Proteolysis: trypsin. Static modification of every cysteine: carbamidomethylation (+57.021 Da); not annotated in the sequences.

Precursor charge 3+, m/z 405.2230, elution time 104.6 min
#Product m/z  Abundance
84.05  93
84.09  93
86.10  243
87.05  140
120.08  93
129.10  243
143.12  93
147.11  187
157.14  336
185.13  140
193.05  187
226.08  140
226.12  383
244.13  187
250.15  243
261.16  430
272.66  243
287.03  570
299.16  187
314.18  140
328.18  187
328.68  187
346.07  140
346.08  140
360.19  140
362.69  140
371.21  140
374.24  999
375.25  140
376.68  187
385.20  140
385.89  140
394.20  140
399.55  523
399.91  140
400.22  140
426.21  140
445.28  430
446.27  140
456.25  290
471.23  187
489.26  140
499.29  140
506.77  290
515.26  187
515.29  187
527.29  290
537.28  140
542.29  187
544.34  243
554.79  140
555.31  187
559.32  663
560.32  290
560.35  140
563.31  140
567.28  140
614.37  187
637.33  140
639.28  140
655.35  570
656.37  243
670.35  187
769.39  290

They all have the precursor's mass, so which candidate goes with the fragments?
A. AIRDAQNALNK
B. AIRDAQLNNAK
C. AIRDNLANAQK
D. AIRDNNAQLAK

A. Match counts for b and y ions: 13 for A, 8 for B, 4 for C and 4 for D.

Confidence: almost certain
Ions assigned: 87.05 is N immonium, 129.10 is y(1)-18, 147.11 is y(1), 157.14 is a(2), 185.13 is b(2), 244.13 is y(2)-17, 261.16 is y(2), 328.18 is b(6)^2+, 371.21 is y(7)-17^2+, 374.24 is y(3), 375.25 is y(3) isotope, 376.68 is b(7)-17^2+, 385.20 is b(7)^2+, 399.55 is prec-17^3+, 445.28 is y(4), 456.25 is b(4), 471.23 is internal RDAQ, 499.29 is a(5), 506.77 is y(9)-17^2+, 515.26 is y(9)^2+, 527.29 is b(5), 542.29 is y(5)-17, 559.32 is y(5), 563.31 is y(10)-17^2+, 637.33 is b(6)-18, 655.35 is b(6), 670.35 is y(6)-17, 769.39 is b(7)